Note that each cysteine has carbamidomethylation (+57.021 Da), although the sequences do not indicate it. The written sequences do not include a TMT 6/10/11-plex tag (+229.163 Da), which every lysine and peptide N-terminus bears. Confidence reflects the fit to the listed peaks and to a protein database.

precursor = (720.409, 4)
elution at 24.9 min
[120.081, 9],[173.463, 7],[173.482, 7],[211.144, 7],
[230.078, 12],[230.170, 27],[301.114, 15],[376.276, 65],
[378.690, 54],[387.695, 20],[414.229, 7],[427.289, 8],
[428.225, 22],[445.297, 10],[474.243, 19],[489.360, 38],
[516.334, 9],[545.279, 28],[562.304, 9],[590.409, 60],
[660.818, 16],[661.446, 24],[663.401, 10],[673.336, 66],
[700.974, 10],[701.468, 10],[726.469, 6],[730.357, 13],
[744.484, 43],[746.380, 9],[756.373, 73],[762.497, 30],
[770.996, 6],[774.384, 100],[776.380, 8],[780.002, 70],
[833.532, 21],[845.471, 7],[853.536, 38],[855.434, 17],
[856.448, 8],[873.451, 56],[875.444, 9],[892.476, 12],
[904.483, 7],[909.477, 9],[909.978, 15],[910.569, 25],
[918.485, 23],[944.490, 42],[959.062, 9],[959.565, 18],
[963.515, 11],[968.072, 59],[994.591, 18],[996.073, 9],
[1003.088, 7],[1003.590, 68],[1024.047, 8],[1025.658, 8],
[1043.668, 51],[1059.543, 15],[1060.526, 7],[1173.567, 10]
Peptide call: EDAQTVAN[Deamidated]NFASKPLATATIK
Chance of being right: 55%
Runners-up: EDAQTVANN[Deamidated]FASKPLATATIK, 45%
Neutral mass: 2877.607 Da
Peak annotations (top candidate):
* 774.384 = b5
* 756.373 = b5-18
* 780.002 = y11^2+
* 1003.590 = y15^2+
* 673.336 = b4
* 376.276 = y1
* 590.409 = y3
* 968.072 = y14^2+
* 873.451 = b6
* 1043.668 = y8
* 744.484 = y10^2+
* 944.490 = b7
* 853.536 = y12^2+
* 489.360 = y2
* 762.497 = y5
* 545.279 = b3
* 230.170 = whole tag
* 661.446 = y4
* 918.485 = b13^2+
* 833.532 = y6
* 474.243 = b2
* 959.565 = y14-17^2+
* 994.591 = y15-18^2+
* 909.978 = b13-17^2+
* 301.114 = int. AN[Deamidated]N
* 230.078 = int. N[Deamidated]N
* 445.297 = int. SK
* 663.401 = int. FASK
* 700.974 = y9^2+
* 1173.567 = b9
* 516.334 = int. ASK
* 120.081 = Imm-F
* 909.477 = b13-18^2+
* 959.062 = y14-18^2+
* 427.289 = int. SK-18
* 1025.658 = y8-18
* 211.144 = int. PL
* 770.996 = y11-18^2+

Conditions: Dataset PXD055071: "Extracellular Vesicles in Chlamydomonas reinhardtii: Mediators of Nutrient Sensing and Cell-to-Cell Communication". The sample originates from Chlamydomonas reinhardtii. Experimental condition: material: extracellular vesicles from culture medium. Enzyme used for proteolysis: trypsin. The instrument in this experiment was Orbitrap Fusion; ions were fragmented by HCD.